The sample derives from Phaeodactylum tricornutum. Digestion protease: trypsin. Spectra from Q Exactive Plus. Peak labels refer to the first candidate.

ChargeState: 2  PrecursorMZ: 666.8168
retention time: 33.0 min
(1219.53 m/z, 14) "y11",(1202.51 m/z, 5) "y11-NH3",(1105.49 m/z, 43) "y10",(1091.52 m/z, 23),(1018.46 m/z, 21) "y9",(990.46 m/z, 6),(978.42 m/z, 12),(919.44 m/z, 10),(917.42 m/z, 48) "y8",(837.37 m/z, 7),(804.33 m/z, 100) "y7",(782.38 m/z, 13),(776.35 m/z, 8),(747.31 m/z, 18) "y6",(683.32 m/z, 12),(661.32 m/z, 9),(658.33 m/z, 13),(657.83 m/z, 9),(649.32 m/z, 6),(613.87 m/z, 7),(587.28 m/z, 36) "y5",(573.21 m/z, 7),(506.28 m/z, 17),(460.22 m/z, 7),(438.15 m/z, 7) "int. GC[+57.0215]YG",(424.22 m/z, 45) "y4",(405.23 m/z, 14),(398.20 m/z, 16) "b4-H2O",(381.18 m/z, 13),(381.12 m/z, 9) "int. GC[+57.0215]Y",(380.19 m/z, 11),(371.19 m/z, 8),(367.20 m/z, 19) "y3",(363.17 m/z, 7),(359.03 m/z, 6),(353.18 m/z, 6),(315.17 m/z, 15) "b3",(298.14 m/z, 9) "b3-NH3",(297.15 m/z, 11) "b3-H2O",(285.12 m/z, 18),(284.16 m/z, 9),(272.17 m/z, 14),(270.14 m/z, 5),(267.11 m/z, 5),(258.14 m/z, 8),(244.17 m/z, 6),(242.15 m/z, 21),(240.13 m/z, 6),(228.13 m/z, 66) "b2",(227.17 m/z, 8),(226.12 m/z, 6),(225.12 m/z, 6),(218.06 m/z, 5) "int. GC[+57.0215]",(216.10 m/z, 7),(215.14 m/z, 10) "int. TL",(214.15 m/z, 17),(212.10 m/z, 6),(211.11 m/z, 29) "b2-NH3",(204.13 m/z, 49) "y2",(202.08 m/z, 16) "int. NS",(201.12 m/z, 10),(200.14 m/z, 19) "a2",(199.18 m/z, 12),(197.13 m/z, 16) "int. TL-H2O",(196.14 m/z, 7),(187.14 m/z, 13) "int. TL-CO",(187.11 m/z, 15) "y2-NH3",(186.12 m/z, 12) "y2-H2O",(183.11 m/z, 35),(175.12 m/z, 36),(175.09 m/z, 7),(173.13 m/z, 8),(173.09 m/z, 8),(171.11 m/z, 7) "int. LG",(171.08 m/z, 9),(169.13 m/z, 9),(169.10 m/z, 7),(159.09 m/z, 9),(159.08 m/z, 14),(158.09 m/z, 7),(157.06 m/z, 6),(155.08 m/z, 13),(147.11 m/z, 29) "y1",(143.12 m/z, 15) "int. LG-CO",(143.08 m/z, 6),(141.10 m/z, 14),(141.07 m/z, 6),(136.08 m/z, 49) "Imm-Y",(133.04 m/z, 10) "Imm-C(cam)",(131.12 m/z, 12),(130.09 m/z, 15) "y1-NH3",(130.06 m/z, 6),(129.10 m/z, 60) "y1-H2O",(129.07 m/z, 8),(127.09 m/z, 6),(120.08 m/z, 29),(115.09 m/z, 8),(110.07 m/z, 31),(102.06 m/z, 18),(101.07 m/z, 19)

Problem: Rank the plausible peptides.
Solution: INSTLGC[+57.0215]YGYGK
Certainty: firm, 99%

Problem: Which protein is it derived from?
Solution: Limiting CO2-inducible protein B/C beta carbonyic anhydrase domain-containing protein (pt32401, A0A173M023), residues 323 to 334; the same sequence is also encoded elsewhere (other genes: 1).

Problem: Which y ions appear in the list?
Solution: y1, y2, y3, y4, y5, y6, y7, y8, y9, y10 and y11.

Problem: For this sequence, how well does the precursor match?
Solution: With a calculated m/z of 666.8163, the error comes to +0.8 ppm.

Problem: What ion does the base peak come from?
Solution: The ion y7 accounts for m/z 804.33: the last 7 residues (GCYGYGK), charge 1+.